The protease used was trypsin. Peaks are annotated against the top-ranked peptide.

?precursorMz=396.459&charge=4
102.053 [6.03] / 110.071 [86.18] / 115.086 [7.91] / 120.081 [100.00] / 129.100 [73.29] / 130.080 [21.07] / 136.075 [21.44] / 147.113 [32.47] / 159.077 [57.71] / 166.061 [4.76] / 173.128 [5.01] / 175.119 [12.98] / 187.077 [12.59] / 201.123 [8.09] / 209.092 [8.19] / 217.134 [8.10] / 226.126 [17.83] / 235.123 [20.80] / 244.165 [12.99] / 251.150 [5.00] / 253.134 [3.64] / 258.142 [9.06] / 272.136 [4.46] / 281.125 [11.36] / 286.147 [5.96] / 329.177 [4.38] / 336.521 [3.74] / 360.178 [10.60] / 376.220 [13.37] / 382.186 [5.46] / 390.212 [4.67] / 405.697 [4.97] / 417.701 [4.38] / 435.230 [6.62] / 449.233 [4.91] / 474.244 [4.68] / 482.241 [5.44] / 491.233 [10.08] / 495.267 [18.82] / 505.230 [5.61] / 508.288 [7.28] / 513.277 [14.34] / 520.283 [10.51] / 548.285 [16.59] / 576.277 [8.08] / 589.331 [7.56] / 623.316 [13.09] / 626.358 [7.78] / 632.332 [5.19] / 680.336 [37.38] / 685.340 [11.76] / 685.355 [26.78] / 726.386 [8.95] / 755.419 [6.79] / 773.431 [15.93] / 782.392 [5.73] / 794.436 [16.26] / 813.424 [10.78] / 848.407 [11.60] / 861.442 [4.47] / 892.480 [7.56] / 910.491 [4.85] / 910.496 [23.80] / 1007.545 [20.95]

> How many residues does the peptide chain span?
13 residues in total.

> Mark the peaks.
y1 +K (147.11), y3 +TQ (376.22), y4 +H (513.28), y5 +I (626.36), y6 +F (773.43), y7 +H (910.49), y8 +P (1007.55), y8³⁺ (336.52), b5 (576.28), b7²⁺ +PH (405.70), y2-NH3 (258.14), y4-H2O (495.27), y6-H2O (755.42), y7-H2O (892.48), a2 (159.08), a5 (548.29), internal-IH (251.15), internal-FPH (382.19), internal-NKF (390.21), internal-PHFIH (632.33), H immonium (110.07), F immonium (120.08)

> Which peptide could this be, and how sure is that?
DANKFPHFIHTQK (confidence 99%)